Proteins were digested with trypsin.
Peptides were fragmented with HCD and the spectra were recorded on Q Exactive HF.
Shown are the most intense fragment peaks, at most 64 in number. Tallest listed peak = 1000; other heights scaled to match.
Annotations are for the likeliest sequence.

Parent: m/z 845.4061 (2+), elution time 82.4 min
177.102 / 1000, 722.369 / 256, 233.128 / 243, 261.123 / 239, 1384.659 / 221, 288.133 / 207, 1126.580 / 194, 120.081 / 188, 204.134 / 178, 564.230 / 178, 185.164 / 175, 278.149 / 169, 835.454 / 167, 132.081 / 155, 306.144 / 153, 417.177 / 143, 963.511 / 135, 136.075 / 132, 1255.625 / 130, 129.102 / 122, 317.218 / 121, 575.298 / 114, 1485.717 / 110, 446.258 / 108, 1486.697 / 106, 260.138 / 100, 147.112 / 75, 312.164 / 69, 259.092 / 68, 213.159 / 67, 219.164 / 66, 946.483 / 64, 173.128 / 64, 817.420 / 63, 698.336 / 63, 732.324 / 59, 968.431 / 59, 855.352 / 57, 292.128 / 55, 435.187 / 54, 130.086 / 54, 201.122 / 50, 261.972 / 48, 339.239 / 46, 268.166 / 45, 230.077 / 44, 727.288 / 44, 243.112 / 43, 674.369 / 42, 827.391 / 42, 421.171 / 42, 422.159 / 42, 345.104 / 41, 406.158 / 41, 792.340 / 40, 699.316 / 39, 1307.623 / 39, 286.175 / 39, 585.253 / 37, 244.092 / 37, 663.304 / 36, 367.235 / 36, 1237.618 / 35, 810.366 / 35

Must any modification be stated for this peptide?
Yes, the peptide carries carbamidomethylation on the N-terminus.

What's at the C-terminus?
The residue is lysine (K).

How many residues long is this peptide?
13 residues in total.

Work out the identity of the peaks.
147.112 y1, 204.134 y2, 317.218 y3, 446.258 y4, 575.298 y5, 722.369 y6, 835.454 y7, 963.511 y8, 1126.580 y9, 1255.625 y10, 1384.659 y11, 1485.717 y12, 306.144 b2, 435.187 b3, 564.230 b4, 727.288 b5, 855.352 b6, 968.431 b7, 129.102 y1-H2O, 130.086 y1-NH3, 946.483 y8-NH3, 1237.618 y10-H2O, 288.133 b2-H2O, 417.177 b3-H2O, 177.102 a1, 278.149 a2, 259.092 internal-EE, 292.128 internal-YQ, 406.158 internal-FEE, 421.171 internal-EYQ, 120.081 F immonium, 136.075 Y immonium

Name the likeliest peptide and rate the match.
[Carbamidomethyl]-FTEEYQLFEELGK
Confidence in the match: good
Runners-up: none in contention